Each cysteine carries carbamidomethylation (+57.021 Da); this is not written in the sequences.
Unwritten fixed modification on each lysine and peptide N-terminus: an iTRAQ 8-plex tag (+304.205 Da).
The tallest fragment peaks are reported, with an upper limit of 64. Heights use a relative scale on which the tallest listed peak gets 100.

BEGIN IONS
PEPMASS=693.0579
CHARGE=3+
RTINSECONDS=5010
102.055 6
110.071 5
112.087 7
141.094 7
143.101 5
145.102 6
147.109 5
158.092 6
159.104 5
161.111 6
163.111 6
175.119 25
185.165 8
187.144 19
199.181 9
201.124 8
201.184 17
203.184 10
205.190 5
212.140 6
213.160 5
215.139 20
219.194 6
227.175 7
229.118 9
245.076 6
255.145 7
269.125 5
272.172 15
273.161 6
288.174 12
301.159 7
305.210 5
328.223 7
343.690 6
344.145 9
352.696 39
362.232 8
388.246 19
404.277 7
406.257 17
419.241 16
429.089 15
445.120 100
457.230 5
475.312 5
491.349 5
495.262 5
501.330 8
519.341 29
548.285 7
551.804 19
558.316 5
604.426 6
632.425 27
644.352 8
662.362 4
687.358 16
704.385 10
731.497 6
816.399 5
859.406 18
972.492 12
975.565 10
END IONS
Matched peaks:
| m/z | ion |
|---|---|
| 175.119 | y1 +R |
| 272.172 | y2 +P |
| 419.241 | y3 +F |
| 288.174 | y4²⁺ +R |
| 704.385 | y5 +E |
| 352.696 | y5²⁺ |
| 495.262 | y8²⁺ +LGD |
| 551.804 | y9²⁺ +I |
| 406.257 | b1 +T |
| 519.341 | b2 +L |
| 632.425 | b3 +L |
| 731.497 | b4 +V |
| 975.565 | b6 +ED |
| 158.092 | y1-NH3 |
| 255.145 | y2-NH3 |
| 558.316 | y4-NH3 |
| 343.690 | y5-H2O²⁺ |
| 859.406 | y7-NH3 |
| 972.492 | y8-NH3 |
| 501.330 | b2-H2O |
| 491.349 | a2 |
| 185.165 | int LV-CO |
| 199.181 | int LL-CO |
| 201.124 | int VE-CO |
| 213.160 | int LV |
| 227.175 | int LL |
| 229.118 | int VE |
| 245.076 | int ED |
| 344.145 | int VED |
| 457.230 | int LVED |
| 102.055 | immonium E |
| 112.087 | immonium R-NH3 |
| 305.210 | cleaved tag |
Assignment: TLLVEDILGDERFPR
Match confidence: firm
Error: -0.2 ppm
Intensity explained: 52%
Bonds covered: 11 of 14
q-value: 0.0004
From protein: cAMP and cAMP-inhibited cGMP 3',5'-cyclic phosphodiesterase 10A (Pde10a, Q9QYJ6)
Protein positions: 171-185
Neutral mass: 2076.152 Da
Order not fixed by the main ion series: E5-D6, L8-D10

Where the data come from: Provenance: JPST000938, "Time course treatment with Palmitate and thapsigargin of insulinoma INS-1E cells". Species of origin: Rattus rattus. Recorded for this sample: material: INS-1E insulinoma cells; strain: INS-1E. Digest: trypsin. Instrument: LTQ Orbitrap Velos (fragmentation by HCD).